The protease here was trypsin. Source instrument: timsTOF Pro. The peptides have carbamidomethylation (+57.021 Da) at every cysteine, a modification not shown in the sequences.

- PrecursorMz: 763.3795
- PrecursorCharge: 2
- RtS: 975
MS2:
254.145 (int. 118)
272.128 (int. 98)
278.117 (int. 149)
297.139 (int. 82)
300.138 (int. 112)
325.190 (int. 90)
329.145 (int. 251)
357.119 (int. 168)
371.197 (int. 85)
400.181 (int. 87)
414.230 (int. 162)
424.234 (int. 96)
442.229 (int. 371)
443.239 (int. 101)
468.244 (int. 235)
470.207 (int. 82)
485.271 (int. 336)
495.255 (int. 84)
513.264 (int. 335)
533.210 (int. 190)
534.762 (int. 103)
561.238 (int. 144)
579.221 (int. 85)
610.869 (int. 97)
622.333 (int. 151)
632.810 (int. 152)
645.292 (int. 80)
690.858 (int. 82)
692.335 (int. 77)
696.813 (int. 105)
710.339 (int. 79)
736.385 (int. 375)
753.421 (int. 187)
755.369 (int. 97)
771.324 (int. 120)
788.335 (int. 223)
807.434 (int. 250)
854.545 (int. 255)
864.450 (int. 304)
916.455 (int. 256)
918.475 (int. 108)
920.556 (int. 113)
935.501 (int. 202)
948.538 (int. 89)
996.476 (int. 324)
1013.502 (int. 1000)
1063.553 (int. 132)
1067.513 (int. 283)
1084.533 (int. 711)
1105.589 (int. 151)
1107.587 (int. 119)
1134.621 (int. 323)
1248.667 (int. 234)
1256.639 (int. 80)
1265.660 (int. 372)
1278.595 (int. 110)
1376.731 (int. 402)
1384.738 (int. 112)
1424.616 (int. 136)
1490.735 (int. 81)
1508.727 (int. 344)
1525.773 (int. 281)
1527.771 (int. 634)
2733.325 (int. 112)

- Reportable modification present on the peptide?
  None to report.

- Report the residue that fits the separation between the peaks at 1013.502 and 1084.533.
  The two peaks differ by 71.031; this matches alanine (A), residue mass 71.037.

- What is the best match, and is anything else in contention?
  * AAEGIAPKPLDANQM | 99%

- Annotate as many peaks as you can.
  y2	278.117
y8	916.455
y9	1013.502
y10	1084.533
b3	272.128
b4	329.145
b5	442.229
b6	513.264
b10	948.538
b12	1134.621
b13	1248.667
b14	1376.731
y7-NH3	771.324
y9-NH3	996.476
y10-NH3	1067.513
b6-H2O	495.255
a6	485.271
a10	920.556
precursor	1525.773

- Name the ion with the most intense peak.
  That peak, m/z 1013.502, is y9: the last 9 residues (PKPLDANQM), charge 1+.

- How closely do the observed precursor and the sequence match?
  m/z (calc) = 763.3876; error = -10.6 ppm.